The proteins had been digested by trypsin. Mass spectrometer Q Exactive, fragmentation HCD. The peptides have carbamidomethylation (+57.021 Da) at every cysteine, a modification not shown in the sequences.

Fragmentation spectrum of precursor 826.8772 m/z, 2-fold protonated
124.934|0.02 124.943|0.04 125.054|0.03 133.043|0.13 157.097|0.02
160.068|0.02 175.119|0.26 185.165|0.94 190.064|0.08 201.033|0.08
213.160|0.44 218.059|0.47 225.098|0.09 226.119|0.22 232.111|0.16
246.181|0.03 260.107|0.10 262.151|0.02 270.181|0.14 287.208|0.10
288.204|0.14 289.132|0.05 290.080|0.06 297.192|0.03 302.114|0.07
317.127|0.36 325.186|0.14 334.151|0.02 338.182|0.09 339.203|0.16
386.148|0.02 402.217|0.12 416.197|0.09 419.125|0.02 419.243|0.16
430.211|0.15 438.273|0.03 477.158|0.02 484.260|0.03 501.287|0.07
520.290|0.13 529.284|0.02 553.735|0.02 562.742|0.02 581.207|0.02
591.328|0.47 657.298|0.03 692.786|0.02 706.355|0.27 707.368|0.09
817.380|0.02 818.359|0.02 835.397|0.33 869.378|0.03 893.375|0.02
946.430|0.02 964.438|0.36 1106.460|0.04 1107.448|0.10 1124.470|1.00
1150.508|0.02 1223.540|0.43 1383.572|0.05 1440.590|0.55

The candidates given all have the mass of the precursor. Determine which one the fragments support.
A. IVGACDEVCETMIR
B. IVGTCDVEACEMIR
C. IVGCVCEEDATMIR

Candidate C, IVGCVCEEDATMIR. Per candidate, the matched b and y ions number 8 for A, 7 for B and 18 for C.

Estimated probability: 0.99
Peak labels: {"133.043": "Imm-C(cam)", "157.097": "int VG", "175.119": "y1", "185.165": "a2", "190.064": "int GC-CO", "213.160": "b2", "218.059": "int GC", "232.111": "int CV-CO", "260.107": "int CV", "270.181": "b3", "288.204": "y2", "290.080": "int CE", "317.127": "int VGC", "402.217": "y3-NH3", "416.197": "int VGCV", "419.125": "int CEE", "419.243": "y3", "430.211": "b4", "477.158": "int GCVC", "501.287": "a5", "520.290": "y4", "529.284": "b5", "553.735": "y9-H2O^2", "562.742": "y9^2", "591.328": "y5", "706.355": "y6", "817.380": "y7-H2O", "818.359": "b7", "835.397": "y7", "946.430": "y8-H2O", "964.438": "y8", "1106.460": "y9-H2O", "1107.448": "y9-NH3", "1124.470": "y9", "1223.540": "y10", "1383.572": "y11", "1440.590": "y12"}